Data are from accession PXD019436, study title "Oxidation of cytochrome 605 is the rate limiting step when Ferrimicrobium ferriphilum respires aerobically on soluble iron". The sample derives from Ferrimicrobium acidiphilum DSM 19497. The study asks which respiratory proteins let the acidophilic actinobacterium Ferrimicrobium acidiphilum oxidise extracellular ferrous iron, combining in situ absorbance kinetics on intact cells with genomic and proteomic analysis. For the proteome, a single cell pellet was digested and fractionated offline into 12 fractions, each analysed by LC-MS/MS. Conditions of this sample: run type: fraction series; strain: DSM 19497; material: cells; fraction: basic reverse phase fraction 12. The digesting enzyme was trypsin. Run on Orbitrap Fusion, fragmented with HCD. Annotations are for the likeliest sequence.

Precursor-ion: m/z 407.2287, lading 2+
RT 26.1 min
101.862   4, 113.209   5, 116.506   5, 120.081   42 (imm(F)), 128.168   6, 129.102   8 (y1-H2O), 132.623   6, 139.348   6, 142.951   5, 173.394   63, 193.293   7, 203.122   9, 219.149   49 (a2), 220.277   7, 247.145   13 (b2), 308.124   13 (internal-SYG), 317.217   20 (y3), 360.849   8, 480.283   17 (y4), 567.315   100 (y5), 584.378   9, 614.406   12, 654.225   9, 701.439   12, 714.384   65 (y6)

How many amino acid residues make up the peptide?
Peptide length = 7 residues.

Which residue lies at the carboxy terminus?
Lysine, symbol K.

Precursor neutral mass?
Taking the proton mass 1.00728 off the m/z and then multiplying by 2 gives 812.443 Da.

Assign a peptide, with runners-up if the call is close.
  VFSYGLK, confident

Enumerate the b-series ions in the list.
b2.